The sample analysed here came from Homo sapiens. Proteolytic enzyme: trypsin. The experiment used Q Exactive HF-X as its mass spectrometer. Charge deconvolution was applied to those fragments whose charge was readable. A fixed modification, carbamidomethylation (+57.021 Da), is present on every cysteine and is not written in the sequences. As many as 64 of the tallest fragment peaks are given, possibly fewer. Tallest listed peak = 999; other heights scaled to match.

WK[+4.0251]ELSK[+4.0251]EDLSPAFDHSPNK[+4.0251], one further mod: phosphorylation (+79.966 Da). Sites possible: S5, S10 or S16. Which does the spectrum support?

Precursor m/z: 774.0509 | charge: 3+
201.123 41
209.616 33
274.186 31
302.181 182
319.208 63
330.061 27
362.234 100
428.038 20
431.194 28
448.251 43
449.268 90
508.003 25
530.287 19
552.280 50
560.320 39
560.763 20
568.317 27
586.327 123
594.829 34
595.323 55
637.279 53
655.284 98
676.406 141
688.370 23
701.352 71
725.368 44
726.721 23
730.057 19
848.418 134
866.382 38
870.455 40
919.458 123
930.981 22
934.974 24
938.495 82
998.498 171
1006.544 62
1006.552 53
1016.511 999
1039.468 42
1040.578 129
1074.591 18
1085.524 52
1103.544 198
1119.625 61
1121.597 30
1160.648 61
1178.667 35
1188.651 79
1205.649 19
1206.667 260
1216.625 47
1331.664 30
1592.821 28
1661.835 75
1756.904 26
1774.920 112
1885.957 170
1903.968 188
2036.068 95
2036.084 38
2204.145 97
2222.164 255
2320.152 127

Localized to S5: WK[+4.0251]ELS[+79.9663]K[+4.0251]EDLSPAFDHSPNK[+4.0251]. y10(2+) at 552.280, y10 at 1103.544 and y11 at 1216.625: consistent with S5, not with S10. S5 accounts for y7 at 848.418, y9 at 1016.511 and y10 at 1103.544, which S16 cannot do.

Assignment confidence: very high
Peak annotations:
ion	m/z
internal LS	201.123
b2-NH3	302.181
b2	319.208
y3	362.234
internal PAFD	431.194
b3	448.251
y4	449.268
y10(2+)	552.280
b9-H3PO4(2+)	560.320
y5-H2O	568.317
y5	586.327
internal PAFDHS	655.284
y6	701.352
y7	848.418
y8	919.458
b16-H3PO4(2+)	930.981
y9-H2O	998.498
b8-H3PO4	1006.544
y9	1016.511
b18(2+)	1085.524
y10	1103.544
b9-H3PO4	1119.625
b10-H3PO4	1206.667
y11	1216.625
y12	1331.664
y14	1592.821
y15-H3PO4	1661.835
y16-H3PO4	1774.920
y17-H3PO4	1903.968
y18-H3PO4	2036.084
precursor	2320.152